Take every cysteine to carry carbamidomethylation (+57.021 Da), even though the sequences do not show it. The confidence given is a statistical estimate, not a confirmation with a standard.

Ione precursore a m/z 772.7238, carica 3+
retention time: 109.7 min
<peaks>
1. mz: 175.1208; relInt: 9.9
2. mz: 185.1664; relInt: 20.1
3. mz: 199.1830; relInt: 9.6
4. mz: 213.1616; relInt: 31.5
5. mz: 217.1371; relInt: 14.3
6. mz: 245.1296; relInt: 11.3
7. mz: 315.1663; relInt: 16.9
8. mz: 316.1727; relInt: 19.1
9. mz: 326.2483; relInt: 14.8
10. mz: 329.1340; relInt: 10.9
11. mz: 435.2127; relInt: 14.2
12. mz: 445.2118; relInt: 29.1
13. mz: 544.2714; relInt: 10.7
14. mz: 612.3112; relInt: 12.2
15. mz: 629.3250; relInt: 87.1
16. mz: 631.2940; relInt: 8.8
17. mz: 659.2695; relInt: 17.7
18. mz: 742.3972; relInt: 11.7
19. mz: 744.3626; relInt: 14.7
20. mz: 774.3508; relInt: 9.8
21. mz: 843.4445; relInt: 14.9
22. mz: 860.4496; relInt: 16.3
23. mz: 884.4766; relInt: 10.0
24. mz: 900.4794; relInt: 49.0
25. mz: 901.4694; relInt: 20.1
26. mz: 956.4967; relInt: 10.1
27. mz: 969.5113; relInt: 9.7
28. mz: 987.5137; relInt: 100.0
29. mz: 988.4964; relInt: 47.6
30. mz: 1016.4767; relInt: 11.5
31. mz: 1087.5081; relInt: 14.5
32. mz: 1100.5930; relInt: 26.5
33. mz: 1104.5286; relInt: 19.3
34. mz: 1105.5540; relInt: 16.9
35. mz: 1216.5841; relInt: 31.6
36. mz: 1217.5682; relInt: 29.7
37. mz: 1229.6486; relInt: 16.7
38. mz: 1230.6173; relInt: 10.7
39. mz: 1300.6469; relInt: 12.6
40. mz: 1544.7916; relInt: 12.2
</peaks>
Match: CPAGCLLPFAEISGTIPHGYR (99%)
Elemental formula: C103H158N28O29S2
Monoisotopic mass: 2315.1191 Da
Precursor error: +13.1 ppm
Share of listed intensity explained: 56%
Order taken from the database: C1-A3, G4-L6, P8-F9, P17-Y20
Marked peaks:
<peaks>
1. mz: 175.1208; relInt: 9.9; assignment: y_1
2. mz: 185.1664; relInt: 20.1; assignment: none
3. mz: 199.1830; relInt: 9.6; assignment: none
4. mz: 213.1616; relInt: 31.5; assignment: none
5. mz: 217.1371; relInt: 14.3; assignment: internal PF-CO
6. mz: 245.1296; relInt: 11.3; assignment: internal PF
7. mz: 315.1663; relInt: 16.9; assignment: y_5 2+
8. mz: 316.1727; relInt: 19.1; assignment: none
9. mz: 326.2483; relInt: 14.8; assignment: none
10. mz: 329.1340; relInt: 10.9; assignment: b_3
11. mz: 435.2127; relInt: 14.2; assignment: none
12. mz: 445.2118; relInt: 29.1; assignment: internal PFAE
13. mz: 544.2714; relInt: 10.7; assignment: none
14. mz: 612.3112; relInt: 12.2; assignment: none
15. mz: 629.3250; relInt: 87.1; assignment: y_5
16. mz: 631.2940; relInt: 8.8; assignment: none
17. mz: 659.2695; relInt: 17.7; assignment: b_6
18. mz: 742.3972; relInt: 11.7; assignment: y_6
19. mz: 744.3626; relInt: 14.7; assignment: none
20. mz: 774.3508; relInt: 9.8; assignment: none
21. mz: 843.4445; relInt: 14.9; assignment: y_7
22. mz: 860.4496; relInt: 16.3; assignment: none
23. mz: 884.4766; relInt: 10.0; assignment: none
24. mz: 900.4794; relInt: 49.0; assignment: y_8
25. mz: 901.4694; relInt: 20.1; assignment: none
26. mz: 956.4967; relInt: 10.1; assignment: none
27. mz: 969.5113; relInt: 9.7; assignment: y_9-H2O
28. mz: 987.5137; relInt: 100.0; assignment: y_9
29. mz: 988.4964; relInt: 47.6; assignment: none
30. mz: 1016.4767; relInt: 11.5; assignment: b_9
31. mz: 1087.5081; relInt: 14.5; assignment: b_10
32. mz: 1100.5930; relInt: 26.5; assignment: y_10
33. mz: 1104.5286; relInt: 19.3; assignment: none
34. mz: 1105.5540; relInt: 16.9; assignment: none
35. mz: 1216.5841; relInt: 31.6; assignment: none
36. mz: 1217.5682; relInt: 29.7; assignment: none
37. mz: 1229.6486; relInt: 16.7; assignment: y_11
38. mz: 1230.6173; relInt: 10.7; assignment: none
39. mz: 1300.6469; relInt: 12.6; assignment: y_12
40. mz: 1544.7916; relInt: 12.2; assignment: y_14
</peaks>

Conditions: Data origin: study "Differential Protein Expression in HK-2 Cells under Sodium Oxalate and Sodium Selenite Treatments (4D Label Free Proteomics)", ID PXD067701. This sample is of Homo sapiens origin. Sample conditions: strain: HK-2; material: cells; treatment: sodium oxalate. Proteins were subjected to digestion with trypsin. Spectra were acquired by HCD fragmentation; the instrument was Q Exactive.